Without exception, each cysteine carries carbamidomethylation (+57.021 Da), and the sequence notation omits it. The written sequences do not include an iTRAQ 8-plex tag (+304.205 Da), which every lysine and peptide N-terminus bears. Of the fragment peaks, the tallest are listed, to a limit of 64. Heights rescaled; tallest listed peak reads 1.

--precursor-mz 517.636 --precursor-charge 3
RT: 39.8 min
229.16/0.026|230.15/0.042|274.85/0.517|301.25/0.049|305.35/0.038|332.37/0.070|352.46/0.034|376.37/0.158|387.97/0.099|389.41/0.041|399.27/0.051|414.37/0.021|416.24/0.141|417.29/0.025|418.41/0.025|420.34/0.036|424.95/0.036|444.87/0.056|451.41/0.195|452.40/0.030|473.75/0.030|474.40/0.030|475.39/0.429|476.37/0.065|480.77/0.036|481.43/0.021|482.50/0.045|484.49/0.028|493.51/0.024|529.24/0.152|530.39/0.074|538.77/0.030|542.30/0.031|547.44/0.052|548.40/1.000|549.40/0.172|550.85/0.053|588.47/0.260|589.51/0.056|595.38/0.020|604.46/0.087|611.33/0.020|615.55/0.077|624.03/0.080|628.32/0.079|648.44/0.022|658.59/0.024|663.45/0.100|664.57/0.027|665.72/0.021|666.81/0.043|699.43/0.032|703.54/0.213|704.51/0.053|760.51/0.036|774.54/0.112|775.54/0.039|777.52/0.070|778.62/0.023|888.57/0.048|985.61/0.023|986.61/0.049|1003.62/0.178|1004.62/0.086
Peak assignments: 548.40 y2+, 274.85 y2++, 475.39 b2+, 588.47 b3+ or y8++, 703.54 b4+, 451.41 y1+, 1003.62 b7+, 549.40 y2+ isotope, 376.37 b1+, 774.54 b5+, 663.45 y3+, 387.97 b5++, 1004.62 b7+ isotope, 777.52 y4+, 476.37 b2+ isotope, 444.87 b6++, 704.51 b4+ isotope, 550.85 b8++, 888.57 b6+, 482.50 y6++, 389.41 y4++, 775.54 b5+ isotope, 424.95 y5++, 452.40 y1+ isotope, 664.57 y3+ isotope, 778.62 y4+ isotope, 985.61 b7-H2O+
Leading candidate: AVLDANDPK
Probability: 99%
Formula: C54[13C]14H115N17[15N]2O21
Calculated monoisotopic mass: 1549.8925 Da
Protein: Sterol-4-alpha-carboxylate 3-dehydrogenase, decarboxylating (Nsdhl, Q5PPL3)
Position in protein: 171-179
Neutral mass: 1549.886 Da

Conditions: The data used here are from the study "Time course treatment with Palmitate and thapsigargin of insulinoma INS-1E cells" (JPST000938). The biological source of the sample is Rattus rattus. Sample conditions: material: INS-1E insulinoma cells; strain: INS-1E. Protein cleavage by trypsin. Fragment spectra were generated by CID and measured on LTQ Orbitrap Velos. Fragments were measured at unit resolution, so match them within 0.5 m/z.